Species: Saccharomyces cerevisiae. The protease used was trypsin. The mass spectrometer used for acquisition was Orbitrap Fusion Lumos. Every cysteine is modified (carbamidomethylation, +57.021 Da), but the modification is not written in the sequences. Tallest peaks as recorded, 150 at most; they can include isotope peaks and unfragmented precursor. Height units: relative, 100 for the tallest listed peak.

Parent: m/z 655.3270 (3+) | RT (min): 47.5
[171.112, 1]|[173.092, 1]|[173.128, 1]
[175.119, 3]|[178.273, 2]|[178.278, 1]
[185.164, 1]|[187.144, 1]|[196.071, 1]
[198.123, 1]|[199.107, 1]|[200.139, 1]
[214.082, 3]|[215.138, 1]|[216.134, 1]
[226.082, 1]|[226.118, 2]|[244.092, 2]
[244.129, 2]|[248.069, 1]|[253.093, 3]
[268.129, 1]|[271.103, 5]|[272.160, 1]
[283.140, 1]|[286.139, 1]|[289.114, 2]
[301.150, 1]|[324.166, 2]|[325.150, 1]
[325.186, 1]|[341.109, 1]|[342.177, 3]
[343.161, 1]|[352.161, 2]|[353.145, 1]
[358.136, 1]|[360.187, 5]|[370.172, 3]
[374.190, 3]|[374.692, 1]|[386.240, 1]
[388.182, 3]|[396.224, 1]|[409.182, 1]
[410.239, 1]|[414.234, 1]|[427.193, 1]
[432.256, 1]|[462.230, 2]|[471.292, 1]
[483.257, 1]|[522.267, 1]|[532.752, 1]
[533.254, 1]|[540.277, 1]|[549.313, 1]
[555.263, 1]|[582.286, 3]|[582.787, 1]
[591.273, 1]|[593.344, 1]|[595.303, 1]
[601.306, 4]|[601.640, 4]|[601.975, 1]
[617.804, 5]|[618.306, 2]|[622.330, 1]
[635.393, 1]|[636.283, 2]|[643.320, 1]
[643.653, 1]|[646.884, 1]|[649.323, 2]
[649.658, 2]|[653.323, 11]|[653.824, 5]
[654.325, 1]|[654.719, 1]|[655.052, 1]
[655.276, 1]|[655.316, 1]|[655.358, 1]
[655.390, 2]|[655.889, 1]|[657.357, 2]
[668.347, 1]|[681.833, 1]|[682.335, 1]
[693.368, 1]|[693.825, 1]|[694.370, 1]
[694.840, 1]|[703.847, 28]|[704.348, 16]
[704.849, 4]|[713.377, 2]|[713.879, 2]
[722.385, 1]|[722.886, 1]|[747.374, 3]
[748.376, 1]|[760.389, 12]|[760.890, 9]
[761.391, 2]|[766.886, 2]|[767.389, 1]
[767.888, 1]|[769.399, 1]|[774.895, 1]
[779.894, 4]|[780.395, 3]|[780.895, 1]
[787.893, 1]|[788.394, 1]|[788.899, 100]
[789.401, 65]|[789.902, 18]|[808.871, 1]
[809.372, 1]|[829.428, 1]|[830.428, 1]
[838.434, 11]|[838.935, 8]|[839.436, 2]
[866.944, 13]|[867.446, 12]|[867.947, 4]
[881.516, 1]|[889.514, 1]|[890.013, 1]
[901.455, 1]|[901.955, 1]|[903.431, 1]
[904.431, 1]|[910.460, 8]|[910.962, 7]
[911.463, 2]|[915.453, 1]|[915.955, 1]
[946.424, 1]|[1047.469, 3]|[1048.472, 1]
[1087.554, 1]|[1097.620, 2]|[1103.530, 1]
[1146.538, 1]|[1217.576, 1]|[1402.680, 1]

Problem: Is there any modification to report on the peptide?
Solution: No, there is none to report.

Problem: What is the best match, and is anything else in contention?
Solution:
  GSSGVGLTAAVTTDRETGER (99%)

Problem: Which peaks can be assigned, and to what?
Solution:
171.112	GL internal
173.092	TA internal
175.119	y1
187.144	LT-CO internal
214.082	b3-H2O
215.138	LT internal
226.118	SGV-H2O internal
244.129	SGV internal
271.103	b4-H2O
272.160	GLT internal
289.114	b4
301.150	SGVG internal
360.187	a5
370.172	b5-H2O
374.190	y6++
374.692	y6++ isotope
388.182	b5
427.193	b6-H2O
462.230	y4
532.752	y9++
533.254	y9++ isotope
540.277	b7-H2O
582.286	y10++
582.787	y10++ isotope
591.273	y5
617.804	y11++
618.306	y11++ isotope
649.323	p-H2O+++
649.658	p-H2O+++ isotope
653.323	y12++
653.824	y12++ isotope
654.325	y12++ 2nd isotope
694.840	y13-H2O++
703.847	y13++
704.348	y13++ isotope
704.849	y13++ 2nd isotope
747.374	y6
748.376	y6 isotope
760.389	y14++
760.890	y14++ isotope
761.391	y14++ 2nd isotope
779.894	y15-H2O++
780.395	y15-H2O++ isotope
780.895	y15-H2O++ 2nd isotope
788.899	y15++
789.401	y15++ isotope
789.902	y15++ 2nd isotope
829.428	y16-H2O++
838.434	y16++
838.935	y16++ isotope
839.436	y16++ 2nd isotope
866.944	y17++
867.446	y17++ isotope
867.947	y17++ 2nd isotope
901.455	y18-H2O++
901.955	y18-H2O++ isotope
910.460	y18++
910.962	y18++ isotope
911.463	y18++ 2nd isotope
946.424	y8-NH3
1047.469	y9-NH3
1048.472	y9-NH3 isotope
1146.538	y10-NH3

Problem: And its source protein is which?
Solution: DNA replication licensing factor MCM3 (MCM3, P24279), residues 436 to 455.